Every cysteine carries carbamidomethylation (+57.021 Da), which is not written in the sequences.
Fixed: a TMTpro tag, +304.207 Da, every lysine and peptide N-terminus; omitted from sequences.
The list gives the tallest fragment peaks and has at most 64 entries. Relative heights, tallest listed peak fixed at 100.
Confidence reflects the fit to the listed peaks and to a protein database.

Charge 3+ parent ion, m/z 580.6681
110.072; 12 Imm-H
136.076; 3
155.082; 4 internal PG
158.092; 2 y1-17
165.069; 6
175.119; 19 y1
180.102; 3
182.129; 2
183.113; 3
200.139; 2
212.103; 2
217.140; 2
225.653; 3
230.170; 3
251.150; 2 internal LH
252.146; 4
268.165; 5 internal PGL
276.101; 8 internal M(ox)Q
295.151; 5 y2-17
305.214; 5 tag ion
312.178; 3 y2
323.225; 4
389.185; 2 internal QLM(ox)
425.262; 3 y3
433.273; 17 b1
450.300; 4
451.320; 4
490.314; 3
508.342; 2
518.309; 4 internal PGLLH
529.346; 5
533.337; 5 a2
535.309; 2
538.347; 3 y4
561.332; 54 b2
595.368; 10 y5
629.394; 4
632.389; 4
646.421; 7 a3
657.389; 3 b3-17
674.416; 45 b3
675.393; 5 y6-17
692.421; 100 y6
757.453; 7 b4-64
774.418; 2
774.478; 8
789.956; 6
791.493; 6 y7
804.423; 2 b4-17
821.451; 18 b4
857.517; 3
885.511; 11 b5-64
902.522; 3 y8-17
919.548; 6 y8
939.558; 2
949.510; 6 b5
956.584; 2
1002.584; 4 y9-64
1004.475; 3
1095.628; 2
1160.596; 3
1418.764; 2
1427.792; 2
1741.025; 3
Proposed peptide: QQLM(ox)QVPGLLHR (confidence 0.99)
PTMs: oxidation on M4; Theoretical neutral mass: 1738.9837 Da; Precursor error: -0.7 ppm; Bonds covered: 11 of 11; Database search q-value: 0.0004; Protein match: Tubulin--tyrosine ligase-like protein 12 (TTLL12, A0A9F2QVR5); Position in protein: 168-179; Species: Python bivittatus

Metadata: Organism(s): Python bivittatus. Sample details: material: heart ventricle tissue; mixed: pooled feeding timepoints (TMT multiplex). The proteins underwent trypsin digestion. Note that the instrument was Q Exactive HF-X. Fragment m/z values are singly charged equivalents where a charge could be assigned, and as recorded otherwise.